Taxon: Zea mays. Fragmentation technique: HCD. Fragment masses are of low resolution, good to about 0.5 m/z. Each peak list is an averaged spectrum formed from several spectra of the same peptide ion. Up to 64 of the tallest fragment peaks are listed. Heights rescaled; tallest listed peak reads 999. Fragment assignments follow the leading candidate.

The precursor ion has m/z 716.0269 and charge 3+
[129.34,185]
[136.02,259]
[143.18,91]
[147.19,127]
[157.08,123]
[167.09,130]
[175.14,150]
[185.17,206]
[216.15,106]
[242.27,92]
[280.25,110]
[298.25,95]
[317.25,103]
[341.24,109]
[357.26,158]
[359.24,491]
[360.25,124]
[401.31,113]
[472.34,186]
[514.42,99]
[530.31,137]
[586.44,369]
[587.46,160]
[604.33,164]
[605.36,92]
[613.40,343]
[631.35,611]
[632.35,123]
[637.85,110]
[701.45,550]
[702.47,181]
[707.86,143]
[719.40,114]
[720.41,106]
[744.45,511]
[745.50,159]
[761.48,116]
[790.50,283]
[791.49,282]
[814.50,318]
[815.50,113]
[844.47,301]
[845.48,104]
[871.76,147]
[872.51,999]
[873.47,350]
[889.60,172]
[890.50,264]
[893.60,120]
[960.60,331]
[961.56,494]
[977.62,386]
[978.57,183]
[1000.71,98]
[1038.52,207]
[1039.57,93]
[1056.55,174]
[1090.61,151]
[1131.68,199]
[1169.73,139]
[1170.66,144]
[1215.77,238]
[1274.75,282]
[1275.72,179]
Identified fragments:
y1 +K 147.19
y3 +PD 359.24
y4 +L 472.34
y5 +N 586.44
y6 +N(deam) 701.45
y7 +L 814.50
y8 +Y 977.62
y9 +I 1090.61
y11 +PS 1274.75
y11²⁺ 637.85
b3 +RDE 401.31
b4 +E 530.31
b5 +T 631.35
b6 +L 744.45
b7 +Q 872.51
b9 +PS 1056.55
b10 +I 1169.73
b17²⁺ 1000.71
y3-H2O 341.24
b5-H2O 613.40
b9-H2O 1038.52
a7 844.47
immonium Y 136.02
y3 M+1 360.25
y5 M+1 587.46
b5 M+1 632.35
y6 M+1 702.47
b6 M+1 745.50
y7 M+1 815.50
b7 M+1 873.47
y8 M+1 978.57
b9-H2O M+1 1039.57
y11 M+1 1275.72
First choice: RDEETLQPSIYLN(deam)NLPDK
Assignment confidence: 0.70
Alternative assignments: RDEETLQPSIYLNN(deam)LPDK - 0.30
Too few site-determining ions to place the modification firmly.